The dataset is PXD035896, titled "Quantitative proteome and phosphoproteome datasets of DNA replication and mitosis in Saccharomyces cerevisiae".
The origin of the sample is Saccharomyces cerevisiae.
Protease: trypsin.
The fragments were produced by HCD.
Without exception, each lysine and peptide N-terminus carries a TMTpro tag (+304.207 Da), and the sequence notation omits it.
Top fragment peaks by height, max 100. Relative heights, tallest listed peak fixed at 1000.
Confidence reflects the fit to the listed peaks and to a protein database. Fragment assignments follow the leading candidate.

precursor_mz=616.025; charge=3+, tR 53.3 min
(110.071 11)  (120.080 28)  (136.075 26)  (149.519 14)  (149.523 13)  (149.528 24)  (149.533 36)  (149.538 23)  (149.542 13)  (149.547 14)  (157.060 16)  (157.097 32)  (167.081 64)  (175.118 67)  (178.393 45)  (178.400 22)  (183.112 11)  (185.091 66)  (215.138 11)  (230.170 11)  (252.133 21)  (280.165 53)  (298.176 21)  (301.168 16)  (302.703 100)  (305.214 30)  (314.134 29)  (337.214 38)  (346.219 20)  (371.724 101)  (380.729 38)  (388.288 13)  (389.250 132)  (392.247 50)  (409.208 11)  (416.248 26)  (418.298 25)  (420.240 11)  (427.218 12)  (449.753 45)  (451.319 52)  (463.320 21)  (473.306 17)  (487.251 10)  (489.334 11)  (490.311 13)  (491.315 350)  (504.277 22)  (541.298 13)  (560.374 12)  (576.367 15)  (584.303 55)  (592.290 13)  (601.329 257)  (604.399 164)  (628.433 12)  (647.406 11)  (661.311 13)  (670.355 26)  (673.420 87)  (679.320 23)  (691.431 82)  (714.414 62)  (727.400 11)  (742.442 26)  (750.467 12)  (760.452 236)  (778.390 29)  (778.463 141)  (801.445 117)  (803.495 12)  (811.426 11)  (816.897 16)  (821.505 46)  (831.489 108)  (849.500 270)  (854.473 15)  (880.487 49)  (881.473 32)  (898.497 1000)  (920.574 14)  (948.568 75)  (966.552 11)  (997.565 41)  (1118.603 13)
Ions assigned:
int. PS-CO: 157.10
int. PS-H2O: 167.08
y1: 175.12
int. PS: 185.09
int. TL: 215.14
int. PSL-H2O: 280.17
int. PSL: 298.18
y5++: 301.17
intact tag: 305.21
int. PDT: 314.13
y3: 389.25
b1: 392.25
int. LPDT: 427.22
y8++: 449.75
a2: 463.32
b2-H2O: 473.31
y4-NH3: 487.25
b2: 491.32
y4: 504.28
y5-NH3: 584.30
y5: 601.33
b3: 604.40
b4-H2O: 673.42
b4: 691.43
y6: 714.41
a5: 750.47
b5-H2O: 760.45
b5: 778.46
y7: 801.45
a6: 821.51
b6-H2O: 831.49
b6: 849.50
y8-H2O: 880.49
y8-NH3: 881.47
y8: 898.50
a7: 920.57
b7: 948.57
y9: 997.57
Putative peptide: SVLSSAVPSLPDTLR (99%)
PTMs: only the fixed ones
Elemental formula: C75[13C]7H141N19[15N]2O26
Explained intensity: 79%
Bond coverage: 13 of 14
Source protein: Proteasome maturation factor UMP1 (UMP1, P38293)
Residues: 20-34
Residues whose order the peaks leave open: T13-L14